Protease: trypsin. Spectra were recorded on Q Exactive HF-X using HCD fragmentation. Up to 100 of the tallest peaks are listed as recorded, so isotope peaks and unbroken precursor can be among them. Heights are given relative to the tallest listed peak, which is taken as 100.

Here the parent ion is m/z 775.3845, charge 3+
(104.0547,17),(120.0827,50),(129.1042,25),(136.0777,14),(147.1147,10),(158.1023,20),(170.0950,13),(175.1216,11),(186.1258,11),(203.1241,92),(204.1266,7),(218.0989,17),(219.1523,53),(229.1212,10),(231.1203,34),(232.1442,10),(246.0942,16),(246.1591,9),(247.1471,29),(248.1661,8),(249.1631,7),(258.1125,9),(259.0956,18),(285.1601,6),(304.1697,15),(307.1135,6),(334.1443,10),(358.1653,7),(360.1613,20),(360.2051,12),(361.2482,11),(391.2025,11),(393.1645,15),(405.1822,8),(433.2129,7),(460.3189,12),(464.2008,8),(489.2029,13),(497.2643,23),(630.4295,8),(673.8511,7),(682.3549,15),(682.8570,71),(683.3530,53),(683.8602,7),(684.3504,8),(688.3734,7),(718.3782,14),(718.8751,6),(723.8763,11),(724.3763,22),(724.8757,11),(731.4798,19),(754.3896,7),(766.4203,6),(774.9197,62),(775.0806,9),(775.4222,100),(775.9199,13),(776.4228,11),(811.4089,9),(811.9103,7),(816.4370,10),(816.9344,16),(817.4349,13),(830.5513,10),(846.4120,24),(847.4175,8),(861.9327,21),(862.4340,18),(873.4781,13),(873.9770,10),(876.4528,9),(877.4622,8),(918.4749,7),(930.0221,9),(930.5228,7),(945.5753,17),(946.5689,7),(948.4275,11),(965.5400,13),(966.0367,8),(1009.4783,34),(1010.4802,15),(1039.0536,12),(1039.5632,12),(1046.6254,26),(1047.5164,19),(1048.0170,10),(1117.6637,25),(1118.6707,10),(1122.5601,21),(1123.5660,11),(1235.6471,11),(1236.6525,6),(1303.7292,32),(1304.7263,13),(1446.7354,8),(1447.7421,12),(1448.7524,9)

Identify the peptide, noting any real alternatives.
MVEEITNSGQLLYYWHQGR
Confidence: 0.99

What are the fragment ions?
104.0547 [immonium M], 136.0777 [immonium Y], 175.1216 [y1], 203.1241 [a2], 204.1266 [a2 iso1], 231.1203 [b2], 232.1442 [y2], 358.1653 [VEE internal], 360.1613 [b3], 360.2051 [y3], 489.2029 [b4], 497.2643 [y4], 673.8511 [y10-NH3++], 682.3549 [y10++], 754.3896 [y12++], 811.4089 [y13++], 811.9103 [y13++ iso1], 846.4120 [y6], 847.4175 [y6 iso1], 861.9327 [y14++], 862.4340 [y14++ iso1], 918.4749 [y15++], 1009.4783 [y7], 1010.4802 [y7 iso1], 1047.5164 [y17++], 1048.0170 [y17++ iso1], 1122.5601 [y8], 1123.5660 [y8 iso1], 1235.6471 [y9], 1236.6525 [y9 iso1]
Likely co-fragmented peptide: VFGEATDVTGIVLTK (2+), giving 147.1147 [y1], 247.1471 [b2], 248.1661 [y2], 304.1697 [b3], 361.2482 [y3], 433.2129 [b4], 460.3189 [y4], 630.4295 [y6], 731.4798 [y7], 945.5753 [y9], 1046.6254 [y10], 1117.6637 [y11], 1303.7292 [y13]